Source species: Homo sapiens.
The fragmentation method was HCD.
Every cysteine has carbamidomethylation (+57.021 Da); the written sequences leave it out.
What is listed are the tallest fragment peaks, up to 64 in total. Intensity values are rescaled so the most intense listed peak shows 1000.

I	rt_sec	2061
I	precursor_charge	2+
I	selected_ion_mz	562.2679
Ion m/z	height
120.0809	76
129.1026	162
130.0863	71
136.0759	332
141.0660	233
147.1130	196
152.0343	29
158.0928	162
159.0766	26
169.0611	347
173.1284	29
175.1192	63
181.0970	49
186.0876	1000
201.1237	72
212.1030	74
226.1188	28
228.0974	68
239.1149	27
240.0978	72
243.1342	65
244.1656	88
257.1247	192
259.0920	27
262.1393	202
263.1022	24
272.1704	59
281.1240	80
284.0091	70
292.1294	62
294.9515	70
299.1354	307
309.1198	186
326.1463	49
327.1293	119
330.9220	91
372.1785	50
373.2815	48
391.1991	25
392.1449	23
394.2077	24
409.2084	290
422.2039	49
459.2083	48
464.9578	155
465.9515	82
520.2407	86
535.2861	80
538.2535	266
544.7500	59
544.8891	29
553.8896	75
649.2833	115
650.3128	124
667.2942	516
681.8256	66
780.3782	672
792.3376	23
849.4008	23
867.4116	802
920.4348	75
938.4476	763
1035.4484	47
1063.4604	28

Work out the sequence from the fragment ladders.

The precursor m/z of 562.2679 at charge 2+ translates to a neutral mass of 1122.521 Da.

y series, read from the C-terminus, beginning at water plus a proton (19.018):
y1 147.1130: +128.0952 = K
y2 262.1393: +115.0263 = D
y3 409.2084: +147.0691 = F
y4 538.2535: +129.0451 = E
y5 667.2942: +129.0407 = E
y6 780.3782: +113.0840 = L/I
y7 867.4116: +87.0334 = S
y8 938.4476: +71.0360 = A
Gap from the last y ion to MH+: 185.08 = a gap consistent with A + N, or G + Q

From a start of one proton (1.007), the b ions read from the N-terminal end:
b2 186.0876: +185.0803 = a gap consistent with A + N, or G + Q
b3 257.1247: +71.0371 = A

Combined: <gap 185.0803>ASLEEFDK. These steps give only the mass of each gap. Read L as L or I.

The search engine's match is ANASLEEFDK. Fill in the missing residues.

AN accounts for the 185.0803 gap (calc. 185.080).
The whole peptide comes to 1122.519 Da, against 1122.521 measured.

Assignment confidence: 0.99
Assigned peaks:
147.1130,y1
262.1393,y2
409.2084,y3
538.2535,y4
667.2942,y5
780.3782,y6
867.4116,y7
938.4476,y8
186.0876,b2
257.1247,b3
129.1026,y1-18
130.0863,y1-17
391.1991,y3-18
520.2407,y4-18
649.2833,y5-18
849.4008,y7-18
920.4348,y8-18
169.0611,b2-17
239.1149,b3-18
240.0978,b3-17
326.1463,b4-18
327.1293,b4-17
158.0928,a2
141.0660,int AS-18
159.0766,int AS
173.1284,int SL-28
201.1237,int SL
243.1342,int LE
259.0920,int EE
263.1022,int FD
372.1785,int LEE
392.1449,int EFD
459.2083,int SLEE
120.0809,imm F